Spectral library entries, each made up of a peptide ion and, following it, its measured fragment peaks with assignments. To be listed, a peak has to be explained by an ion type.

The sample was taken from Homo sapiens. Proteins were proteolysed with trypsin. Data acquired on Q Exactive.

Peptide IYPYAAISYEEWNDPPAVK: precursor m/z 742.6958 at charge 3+
    136.076 [58] (immonium Y)
    159.092 [43] (immonium W)
    223.107 [18] (internal SY-CO)
    233.128 [35] (internal YP-CO)
    246.181 [18] (y2)
    249.162 [75] (a2)
    251.102 [12] (internal SY)
    259.092 [12] (internal EE)
    261.123 [40] (internal YP)
    266.149 [24] (internal PPA)
    277.154 [24] (b2)
    293.112 [14] (internal YE)
    317.218 [13] (y3)
    332.160 [111] (internal PYA)
    365.218 [60] (internal PPAV)
    380.146 [16] (internal SYE)
    403.197 [180] (internal PYAA)
    414.271 [88] (y4)
    422.157 [17] (internal YEE)
    495.222 [21] (internal YPYA)
    509.184 [21] (internal SYEE)
    511.324 [1000] (y5)
    516.282 [110] (internal PYAAI)
    603.313 [54] (internal PYAAIS)
    608.313 [24] (b5)
    626.351 [59] (y6)
    651.351 [39] (a6)
    679.345 [106] (b6)
    723.368 [27] (y7-NH3)
    740.393 [141] (y7)
    792.432 [29] (b7)
    861.449 [19] (b8-H2O)
    926.472 [151] (y8)
    1038.488 [33] (y9-NH3)
    1055.516 [97] (y9)
    1184.556 [64] (y10)
Match probability: 99%

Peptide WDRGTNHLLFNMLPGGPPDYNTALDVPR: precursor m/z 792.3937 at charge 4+
    212.103 [27] (internal PGG)
    272.172 [42] (y2)
    310.139 [37] (internal PPD)
    371.240 [139] (y3)
    486.267 [90] (y4)
    521.236 [112] (internal PGGPPD)
    587.245 [43] (internal PPDYN)
    599.352 [188] (y5)
    616.279 [20] (b5)
    670.832 [75] (y12-NH3(2+))
    771.436 [214] (y7)
    839.390 [66] (a7)
    867.385 [249] (b7)
    885.479 [255] (y8)
    952.476 [72] (a8)
    980.470 [344] (b8)
    1030.524 [74] (y9-H2O)
    1048.541 [215] (y9)
    1065.557 [40] (a9)
    1093.554 [364] (b9)
    1145.548 [51] (y10-H2O)
    1163.568 [125] (y10)
    1212.627 [37] (a10)
    1223.596 [21] (b10-NH3)
    1240.622 [180] (b10)
    1242.604 [216] (y11-H2O)
    1260.621 [600] (y11)
    1326.670 [114] (y24(2+))
    1337.645 [77] (b11-NH3)
    1354.665 [1000] (b11)
    1357.674 [269] (y12)
    1457.706 [178] (a12)
    1468.683 [88] (b12-NH3)
    1471.707 [45] (y14)
    1485.705 [896] (b12)
    1550.756 [60] (y15-H2O)
    1581.766 [97] (b13-NH3)
    1598.788 [681] (b13)
    1752.862 [39] (b15)
    1781.891 [35] (a16)
    1792.865 [38] (b16-NH3)
    1809.885 [176] (b16)
    2119.022 [65] (b19)
Match probability: 99%